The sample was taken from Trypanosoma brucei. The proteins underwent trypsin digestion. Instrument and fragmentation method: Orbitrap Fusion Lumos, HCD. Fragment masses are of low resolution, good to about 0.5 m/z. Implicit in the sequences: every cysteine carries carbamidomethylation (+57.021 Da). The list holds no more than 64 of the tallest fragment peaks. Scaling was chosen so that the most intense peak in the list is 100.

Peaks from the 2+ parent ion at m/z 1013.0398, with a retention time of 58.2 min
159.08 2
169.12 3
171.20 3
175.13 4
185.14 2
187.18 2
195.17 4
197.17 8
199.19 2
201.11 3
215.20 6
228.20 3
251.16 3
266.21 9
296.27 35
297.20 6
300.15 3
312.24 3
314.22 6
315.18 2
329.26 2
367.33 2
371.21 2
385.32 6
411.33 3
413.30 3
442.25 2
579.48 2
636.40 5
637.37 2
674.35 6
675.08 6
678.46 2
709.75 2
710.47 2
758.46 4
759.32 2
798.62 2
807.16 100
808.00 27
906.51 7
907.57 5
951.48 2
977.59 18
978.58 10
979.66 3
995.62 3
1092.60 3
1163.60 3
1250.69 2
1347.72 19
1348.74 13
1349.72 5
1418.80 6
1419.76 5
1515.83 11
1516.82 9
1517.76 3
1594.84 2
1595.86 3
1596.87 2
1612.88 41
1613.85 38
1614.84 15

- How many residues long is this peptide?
  It has 19 residues.

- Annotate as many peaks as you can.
  175.13 [y1], 187.18 [a2], 197.17 [b2-18], 215.20 [b2], 296.27 [b3-18], 314.22 [b3], 413.30 [b4], 579.48 [a6], 674.35 [y12^2], 678.46 [b7], 807.16 [y15^2], 906.51 [y7], 907.57 [y7 M+1], 977.59 [y8], 978.58 [y8 M+1], 1092.60 [y9], 1163.60 [y10], 1250.69 [y11], 1347.72 [y12], 1348.74 [y12 M+1], 1418.80 [y13], 1419.76 [y13 M+1], 1515.83 [y14], 1516.82 [y14 M+1], 1594.84 [y15-18], 1612.88 [y15], 1613.85 [y15 M+1]

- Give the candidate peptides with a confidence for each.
  LTVVPPAPSADAPFMEQVR, probability 0.90

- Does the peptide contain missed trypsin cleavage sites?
  The peptide contains none.

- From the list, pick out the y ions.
  y1, y7, y8, y9, y10, y11, y12, y13, y14 and y15.

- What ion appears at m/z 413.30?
  The ion at m/z 413.30 is b4, corresponding to the first 4 residues (LTVV), charge 1+.